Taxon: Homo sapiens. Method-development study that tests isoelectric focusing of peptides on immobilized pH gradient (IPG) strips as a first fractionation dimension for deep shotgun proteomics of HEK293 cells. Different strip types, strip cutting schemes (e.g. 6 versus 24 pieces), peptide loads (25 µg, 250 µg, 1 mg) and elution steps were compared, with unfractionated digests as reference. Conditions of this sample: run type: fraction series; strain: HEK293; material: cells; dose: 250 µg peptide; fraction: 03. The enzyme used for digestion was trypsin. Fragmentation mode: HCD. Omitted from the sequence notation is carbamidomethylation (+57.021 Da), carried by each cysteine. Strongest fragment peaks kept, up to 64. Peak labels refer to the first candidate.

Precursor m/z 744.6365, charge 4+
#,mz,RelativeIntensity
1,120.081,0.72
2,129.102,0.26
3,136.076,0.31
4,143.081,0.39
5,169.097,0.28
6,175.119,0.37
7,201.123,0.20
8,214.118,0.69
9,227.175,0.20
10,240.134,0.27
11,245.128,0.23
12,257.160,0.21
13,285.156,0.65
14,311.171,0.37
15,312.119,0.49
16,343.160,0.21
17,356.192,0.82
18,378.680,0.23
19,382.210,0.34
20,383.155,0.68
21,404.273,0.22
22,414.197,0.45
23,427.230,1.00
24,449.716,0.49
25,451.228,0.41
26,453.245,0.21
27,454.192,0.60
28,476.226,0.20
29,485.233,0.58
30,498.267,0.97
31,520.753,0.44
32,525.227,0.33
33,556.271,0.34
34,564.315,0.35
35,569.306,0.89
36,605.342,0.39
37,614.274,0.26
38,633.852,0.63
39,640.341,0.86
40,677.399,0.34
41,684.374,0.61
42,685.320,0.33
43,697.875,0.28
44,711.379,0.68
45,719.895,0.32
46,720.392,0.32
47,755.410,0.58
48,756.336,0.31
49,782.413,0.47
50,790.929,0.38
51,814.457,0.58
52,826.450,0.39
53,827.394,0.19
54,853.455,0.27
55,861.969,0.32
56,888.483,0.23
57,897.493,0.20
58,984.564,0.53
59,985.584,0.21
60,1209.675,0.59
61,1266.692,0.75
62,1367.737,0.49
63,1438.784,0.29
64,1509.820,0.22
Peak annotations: 175.119 y1, 451.228 y3, 564.315 y4, 677.399 y5, 814.457 y6, 984.564 y8, 1209.675 y10, 605.342 y10²⁺, 1266.692 y11, 633.852 y11²⁺, 1367.737 y12, 684.374 y12²⁺, 1438.784 y13, 719.895 y13²⁺, 1509.820 y14, 755.410 y14²⁺, 790.929 y15²⁺, 826.450 y16²⁺, 861.969 y17²⁺, 897.493 y18²⁺, 614.274 b7, 685.320 b8, 827.394 b10, 711.379 y13-NH3²⁺, 782.413 y15-NH3²⁺, 853.455 y17-NH3²⁺, 888.483 y18-H2O²⁺, 312.119 b3-H2O, 383.155 b4-H2O, 454.192 b5-H2O, 525.227 b6-H2O, 143.081 internal AA, 214.118 internal AAA, 227.175 internal LL, 285.156 internal AAAA, 343.160 internal EAAA, 120.081 imm F, 720.392 y13²⁺ M+1
Interpretation: EEAAAAAAAAAAAAAAAAAAATGPQGLHLLFER
Estimated confidence: very strong, 99%
Other possibilities: -
PTMs: none | Chemical formula: C129H207N39O42 | Theoretical neutral mass: 2974.5261 Da | Precursor mass error: -3.1 ppm | Bonds covered: 18 of 32 | Protein: Probable fibrosin-1 (FBRS, Q9HAH7) | Measured neutral mass: 2974.517 Da